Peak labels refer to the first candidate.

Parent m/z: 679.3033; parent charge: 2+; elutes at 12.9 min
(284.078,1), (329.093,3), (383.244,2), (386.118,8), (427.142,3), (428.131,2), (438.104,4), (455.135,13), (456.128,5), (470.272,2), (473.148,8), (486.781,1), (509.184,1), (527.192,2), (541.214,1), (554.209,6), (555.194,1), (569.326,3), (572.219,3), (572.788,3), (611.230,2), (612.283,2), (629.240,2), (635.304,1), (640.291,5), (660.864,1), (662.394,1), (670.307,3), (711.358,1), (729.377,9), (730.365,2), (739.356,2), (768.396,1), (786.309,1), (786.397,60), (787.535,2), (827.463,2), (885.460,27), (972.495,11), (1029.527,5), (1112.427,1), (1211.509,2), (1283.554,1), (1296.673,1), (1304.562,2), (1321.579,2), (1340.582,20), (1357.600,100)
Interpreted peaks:
y3 +HVK: 383.244
y4 +S: 470.272
y6 +C(+57.02)V: 729.377
y7 +G: 786.397
y8 +V: 885.460
y9 +S: 972.495
y10 +G: 1029.527
b3 +C(+39.99)AN: 329.093
b4 +G: 386.118
b5 +S: 473.148
b6 +V: 572.219
b7 +G: 629.240
b11: 1112.427
b12 +V: 1211.509
y6-H2O: 711.358
y7-H2O: 768.396
b5-H2O: 455.135
b5-NH3: 456.128
b6-H2O: 554.209
b6-NH3: 555.194
b7-H2O: 611.230
prec-H2O++: 670.307
prec: 1357.600
Potential peptides:
* C(+39.99)ANGSVGC(+57.02)VSHVK (70%)
Observed mass: 1356.592 Da

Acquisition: Organism: Phytophthora nicotianae. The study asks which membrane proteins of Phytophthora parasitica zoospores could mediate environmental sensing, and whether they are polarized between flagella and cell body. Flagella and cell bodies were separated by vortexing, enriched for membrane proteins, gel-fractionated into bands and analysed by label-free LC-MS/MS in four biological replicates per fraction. Sample conditions: material: zoospore flagella membrane fraction; time: zoospore stage; medium: V8 liquid medium, then 2% water agar for 7 days, zoospores released in water; extract: membrane-enriched (Mem-PER), SDS-PAGE gel band in-gel tryptic digest. Digestion: trypsin. For these measurements the instrument was timsTOF Pro.